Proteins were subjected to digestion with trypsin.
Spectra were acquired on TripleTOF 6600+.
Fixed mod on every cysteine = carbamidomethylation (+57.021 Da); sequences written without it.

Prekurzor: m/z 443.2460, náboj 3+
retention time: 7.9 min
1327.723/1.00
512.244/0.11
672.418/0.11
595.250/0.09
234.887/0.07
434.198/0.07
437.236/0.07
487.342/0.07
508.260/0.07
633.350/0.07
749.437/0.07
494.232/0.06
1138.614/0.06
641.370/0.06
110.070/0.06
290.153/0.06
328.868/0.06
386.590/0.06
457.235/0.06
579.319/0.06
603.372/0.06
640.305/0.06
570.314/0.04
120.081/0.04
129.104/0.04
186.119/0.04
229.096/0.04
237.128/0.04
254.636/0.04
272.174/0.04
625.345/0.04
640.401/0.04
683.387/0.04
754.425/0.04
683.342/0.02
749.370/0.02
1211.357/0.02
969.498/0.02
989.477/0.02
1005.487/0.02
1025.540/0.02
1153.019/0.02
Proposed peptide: RVDHAFDIAKR
Match confidence: fairly confident
Modified residues: none
Molecular formula: C58H94N20O16
Theoretical neutral mass: 1326.7157 Da
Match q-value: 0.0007
Observed mass: 1326.716 Da
Fragment assignments:
m/z 1327.723: p
m/z 437.236: p-H2O+++
m/z 487.342: y4
m/z 508.260: b4
m/z 749.437: y6
m/z 110.070: Imm-H
m/z 290.153: b5++
m/z 120.081: Imm-F
m/z 254.636: b4++